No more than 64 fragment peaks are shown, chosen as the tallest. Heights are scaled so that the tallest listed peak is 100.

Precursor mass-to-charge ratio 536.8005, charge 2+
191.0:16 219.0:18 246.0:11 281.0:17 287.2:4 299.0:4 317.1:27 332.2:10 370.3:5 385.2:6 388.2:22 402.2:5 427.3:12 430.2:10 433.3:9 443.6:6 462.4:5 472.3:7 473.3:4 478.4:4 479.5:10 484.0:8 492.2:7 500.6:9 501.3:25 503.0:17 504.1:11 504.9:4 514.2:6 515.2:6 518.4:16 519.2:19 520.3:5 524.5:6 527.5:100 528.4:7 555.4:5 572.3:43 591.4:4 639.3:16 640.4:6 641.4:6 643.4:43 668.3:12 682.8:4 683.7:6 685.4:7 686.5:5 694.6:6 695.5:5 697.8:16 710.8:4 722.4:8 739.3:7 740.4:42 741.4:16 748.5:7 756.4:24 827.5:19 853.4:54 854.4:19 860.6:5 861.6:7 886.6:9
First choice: MNALAALAAAR
Chance of being right: 50%
Runners-up: MNALAAIAAAR, 50%
Observed mass: 1071.586 Da
Fragment matches (best match):
- b2 or y2, 246.0
- b3-18, 299.0
- b3 or y3, 317.1
- y4, 388.2
- a4, 402.2
- b4, 430.2
- y5, 501.3
- p-18^2, 527.5
- y6, 572.3
- y7, 643.4
- b7-17, 668.3
- b7, 685.4
- b8 or y8, 756.4
- y9, 827.5

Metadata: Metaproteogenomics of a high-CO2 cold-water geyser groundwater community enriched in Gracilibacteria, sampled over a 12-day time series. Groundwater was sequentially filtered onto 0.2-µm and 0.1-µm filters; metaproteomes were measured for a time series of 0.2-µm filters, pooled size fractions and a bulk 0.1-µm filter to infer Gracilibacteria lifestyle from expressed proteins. The digest was prepared with trypsin. Spectra were recorded on LTQ Orbitrap Elite using CID fragmentation. Expect fragment mass errors of up to 0.5 m/z.